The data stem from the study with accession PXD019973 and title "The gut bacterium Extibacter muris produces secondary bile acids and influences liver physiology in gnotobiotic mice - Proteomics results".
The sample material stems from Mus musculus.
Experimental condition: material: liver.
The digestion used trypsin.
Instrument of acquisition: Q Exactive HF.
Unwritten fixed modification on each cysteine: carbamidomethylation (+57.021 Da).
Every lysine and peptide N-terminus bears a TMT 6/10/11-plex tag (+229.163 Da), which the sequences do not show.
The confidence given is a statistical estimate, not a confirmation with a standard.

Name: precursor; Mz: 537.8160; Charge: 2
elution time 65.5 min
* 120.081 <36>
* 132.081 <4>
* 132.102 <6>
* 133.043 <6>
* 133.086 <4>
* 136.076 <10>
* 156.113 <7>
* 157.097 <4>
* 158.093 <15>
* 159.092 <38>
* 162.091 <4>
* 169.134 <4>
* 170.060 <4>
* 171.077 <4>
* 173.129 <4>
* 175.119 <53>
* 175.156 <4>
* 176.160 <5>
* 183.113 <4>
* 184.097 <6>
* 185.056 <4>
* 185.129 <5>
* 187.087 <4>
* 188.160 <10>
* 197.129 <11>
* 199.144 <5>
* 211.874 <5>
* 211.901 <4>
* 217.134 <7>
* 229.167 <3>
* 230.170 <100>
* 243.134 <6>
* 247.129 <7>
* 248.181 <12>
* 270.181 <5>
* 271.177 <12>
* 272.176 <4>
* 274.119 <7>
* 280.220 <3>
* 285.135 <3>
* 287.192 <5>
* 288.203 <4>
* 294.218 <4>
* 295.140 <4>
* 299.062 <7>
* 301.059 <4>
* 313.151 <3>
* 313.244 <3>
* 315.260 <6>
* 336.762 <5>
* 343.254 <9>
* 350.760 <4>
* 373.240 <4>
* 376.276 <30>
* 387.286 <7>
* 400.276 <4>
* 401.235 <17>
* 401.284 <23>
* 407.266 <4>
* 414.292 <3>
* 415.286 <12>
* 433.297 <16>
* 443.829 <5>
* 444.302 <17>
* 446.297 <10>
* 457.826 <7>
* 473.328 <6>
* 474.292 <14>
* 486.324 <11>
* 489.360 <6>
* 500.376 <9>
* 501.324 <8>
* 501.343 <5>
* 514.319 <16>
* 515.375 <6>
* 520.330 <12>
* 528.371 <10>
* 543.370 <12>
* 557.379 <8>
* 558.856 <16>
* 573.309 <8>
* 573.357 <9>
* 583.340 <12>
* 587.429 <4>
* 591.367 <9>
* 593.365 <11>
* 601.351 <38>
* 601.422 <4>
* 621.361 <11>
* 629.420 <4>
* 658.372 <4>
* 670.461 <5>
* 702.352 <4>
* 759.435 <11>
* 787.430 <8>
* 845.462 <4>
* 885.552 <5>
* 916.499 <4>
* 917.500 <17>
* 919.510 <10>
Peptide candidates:
1) GNLSWLR: 95%
Mods: only the fixed ones
Formula: C46[13C]4H80N13[15N]O12
Theoretical neutral mass: 1073.6185 Da
Precursor mass error: -0.9 ppm
Matched intensity: 36%
Backbone bonds with an ion: 6 of 6
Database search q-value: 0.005
Source protein: Osteoclast-stimulating factor 1 (Ostf1, Q62422)
Observed mass: 1073.617 Da
Order taken from the database: none
What each peak is:
y(1): 175.119
y(2): 288.203
b(1): 287.192
b(2): 401.235
b(3): 514.319
b(4): 601.351
b(5): 787.430
y(1)-NH3: 158.093
y(2)-NH3: 271.177
b(4)-H2O: 583.340
a(2): 373.240
a(3): 486.324
a(4): 573.357
a(5): 759.435
Imm-W: 159.092
tag ion: 230.170